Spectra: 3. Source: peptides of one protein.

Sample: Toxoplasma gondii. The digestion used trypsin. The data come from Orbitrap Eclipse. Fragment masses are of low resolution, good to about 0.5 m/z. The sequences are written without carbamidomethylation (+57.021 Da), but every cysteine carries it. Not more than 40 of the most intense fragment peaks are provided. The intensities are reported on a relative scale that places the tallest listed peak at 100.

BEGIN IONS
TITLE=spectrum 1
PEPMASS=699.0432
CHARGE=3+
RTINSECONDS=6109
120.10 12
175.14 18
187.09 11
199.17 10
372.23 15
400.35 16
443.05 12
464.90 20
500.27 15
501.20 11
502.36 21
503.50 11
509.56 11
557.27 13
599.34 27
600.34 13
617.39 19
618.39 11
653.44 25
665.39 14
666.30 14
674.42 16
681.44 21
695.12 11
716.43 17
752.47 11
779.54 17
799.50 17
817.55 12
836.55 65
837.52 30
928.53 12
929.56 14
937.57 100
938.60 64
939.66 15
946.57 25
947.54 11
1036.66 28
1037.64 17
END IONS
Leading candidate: ELM[Oxidation]QVVTELVTGNYTIIR
Conf.: 99%
Fragment matches: 175.14 (y(1)+), 372.23 (b(3)-H2O+), 500.27 (b(4)-H2O+), 502.36 (y(4)+), 599.34 (b(5)-H2O+), 617.39 (b(5)+), 665.39 (y(5)+), 681.44 (y(12)-H2O++), 716.43 (b(6)+), 779.54 (y(6)+), 799.50 (b(7)-H2O+), 817.55 (b(7)+), 836.55 (y(7)+), 837.52 (y(7)+ 13C), 928.53 (b(8)-H2O+), 929.56 (b(8)-NH3+), 937.57 (y(8)+), 938.60 (y(8)+ 13C), 946.57 (b(8)+), 947.54 (b(8)+ 13C), 1036.66 (y(9)+), 1037.64 (y(9)+ 13C)

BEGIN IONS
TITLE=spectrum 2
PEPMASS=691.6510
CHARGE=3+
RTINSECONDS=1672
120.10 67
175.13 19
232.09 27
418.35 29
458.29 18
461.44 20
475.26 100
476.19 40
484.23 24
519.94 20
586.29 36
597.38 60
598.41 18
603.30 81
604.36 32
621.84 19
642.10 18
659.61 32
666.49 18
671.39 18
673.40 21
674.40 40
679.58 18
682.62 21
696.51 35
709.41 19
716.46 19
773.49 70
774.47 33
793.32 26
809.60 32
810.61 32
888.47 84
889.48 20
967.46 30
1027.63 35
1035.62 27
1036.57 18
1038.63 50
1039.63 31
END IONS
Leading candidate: SSPTHAGASGGGAFDGLQGGEGR
Conf.: 99%
Fragment matches: 120.10 (F immonium), 175.13 (y(1)+ or b(2)+), 232.09 (y(2)+), 418.35 (y(4)+), 458.29 (y(5)-NH3+), 475.26 (y(5)+), 476.19 (y(5)+ 13C), 484.23 (b(12)++), 519.94 (b(13)++), 603.30 (y(6)+), 604.36 (y(6)+ 13C), 642.10 (b(15)-H2O++), 679.58 (b(16)++), 682.62 (y(15)++), 709.41 (b(8)+), 716.46 (y(7)+), 773.49 (y(8)+), 774.47 (y(8)+ 13C), 888.47 (y(9)+), 889.48 (y(9)+ 13C), 967.46 (b(12)+), 1035.62 (y(10)+), 1036.57 (y(10)+ 13C), 1038.63 (b(13)+), 1039.63 (b(13)+ 13C)

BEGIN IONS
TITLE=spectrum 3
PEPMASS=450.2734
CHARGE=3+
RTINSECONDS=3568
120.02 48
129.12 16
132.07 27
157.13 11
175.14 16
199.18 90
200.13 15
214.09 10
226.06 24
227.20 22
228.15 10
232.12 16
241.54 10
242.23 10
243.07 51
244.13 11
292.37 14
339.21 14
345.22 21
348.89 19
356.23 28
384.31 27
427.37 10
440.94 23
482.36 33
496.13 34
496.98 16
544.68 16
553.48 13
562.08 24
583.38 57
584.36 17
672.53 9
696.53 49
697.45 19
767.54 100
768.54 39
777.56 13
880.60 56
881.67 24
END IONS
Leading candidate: LLNQLALTHLGR
Conf.: 99%
Fragment matches: 157.13 (y(1)-H2O+), 175.14 (y(1)+), 199.18 (a(2)+), 214.09 (y(2)-H2O+), 232.12 (y(2)+), 292.37 (y(5)++), 345.22 (y(3)+), 348.89 (y(6)++), 440.94 (y(8)++), 482.36 (y(4)+), 562.08 (y(10)++), 583.38 (y(5)+), 584.36 (y(5)+ 13C), 696.53 (y(6)+), 697.45 (y(6)+ 13C), 767.54 (y(7)+), 768.54 (y(7)+ 13C), 880.60 (y(8)+), 881.67 (y(8)+ 13C)

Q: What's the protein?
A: Arginyl-tRNA synthetase (TGME49_270690, S8GIW4).

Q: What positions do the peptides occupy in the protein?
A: ELMQVVTELVTGNYTIIR (451-468), SSPTHAGASGGGAFDGLQGGEGR (675-697), LLNQLALTHLGR (770-781).

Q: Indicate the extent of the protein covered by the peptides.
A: Coverage 5% (53/1174 residues).